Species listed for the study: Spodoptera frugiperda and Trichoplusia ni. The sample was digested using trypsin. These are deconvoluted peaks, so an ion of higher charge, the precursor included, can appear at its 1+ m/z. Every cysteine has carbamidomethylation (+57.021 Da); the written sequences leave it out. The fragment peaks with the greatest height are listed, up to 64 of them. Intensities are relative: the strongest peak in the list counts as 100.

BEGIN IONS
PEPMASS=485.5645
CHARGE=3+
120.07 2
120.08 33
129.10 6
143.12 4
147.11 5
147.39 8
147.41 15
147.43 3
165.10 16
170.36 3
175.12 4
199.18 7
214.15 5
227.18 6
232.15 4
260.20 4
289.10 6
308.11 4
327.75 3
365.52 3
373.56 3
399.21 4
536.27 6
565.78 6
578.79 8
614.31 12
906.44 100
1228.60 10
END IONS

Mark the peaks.
175.12 -> y1 | 399.21 -> y3 | 536.27 -> y4 | 906.44 -> y7 | 308.11 -> b2 | 565.78 -> y9-NH3^2 | 289.10 -> int. CQ | 120.08 -> immonium F

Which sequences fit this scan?
FCQIPCLHSHR
Probability: 99%

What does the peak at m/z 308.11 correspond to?
The identity of the m/z 308.11 peak is b2: the first 2 residues (FC), charge 1+.